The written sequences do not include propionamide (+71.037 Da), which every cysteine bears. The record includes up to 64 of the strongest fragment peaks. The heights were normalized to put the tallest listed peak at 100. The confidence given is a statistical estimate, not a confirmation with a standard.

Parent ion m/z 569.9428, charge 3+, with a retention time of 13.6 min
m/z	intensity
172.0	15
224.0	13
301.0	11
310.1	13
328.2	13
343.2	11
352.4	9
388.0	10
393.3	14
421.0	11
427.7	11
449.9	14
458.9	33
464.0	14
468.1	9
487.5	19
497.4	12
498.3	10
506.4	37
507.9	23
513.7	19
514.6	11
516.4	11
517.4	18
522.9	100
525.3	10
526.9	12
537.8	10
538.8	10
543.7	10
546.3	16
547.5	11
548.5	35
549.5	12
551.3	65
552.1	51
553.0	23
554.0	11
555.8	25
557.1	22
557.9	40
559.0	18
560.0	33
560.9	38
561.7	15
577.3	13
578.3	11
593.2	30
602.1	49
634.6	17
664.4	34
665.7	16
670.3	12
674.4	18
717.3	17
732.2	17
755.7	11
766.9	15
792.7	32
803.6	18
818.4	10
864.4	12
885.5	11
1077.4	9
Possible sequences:
1) YHRSPGSMGASAYPAR (confidence 99%)
Elemental formula: C73H110N24O22S | Monoisotopic mass: 1706.7947 Da | Explained intensity: 29% | Cleavages seen: 9 of 15 | Taxon: Eubacterium maltosivorans
Annotation:
301.0 b2
343.2 y3
393.3 b7^2
458.9 b8^2
487.5 b9^2
506.4 y4
522.9 b10^2
577.3 y5
602.1 b12^2
664.4 y6
732.2 b14^2
792.7 y8

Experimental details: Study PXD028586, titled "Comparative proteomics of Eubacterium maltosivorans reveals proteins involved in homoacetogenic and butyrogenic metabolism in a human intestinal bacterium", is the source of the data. The sample analysed here came from Eubacterium maltosivorans. Conditions of this sample: material: cells; time: late exponential phase. For digestion, trypsin was used. Fragmentation by CID; spectra measured on LTQ Orbitrap. Low-resolution MS/MS; allow 0.5 m/z on fragment masses.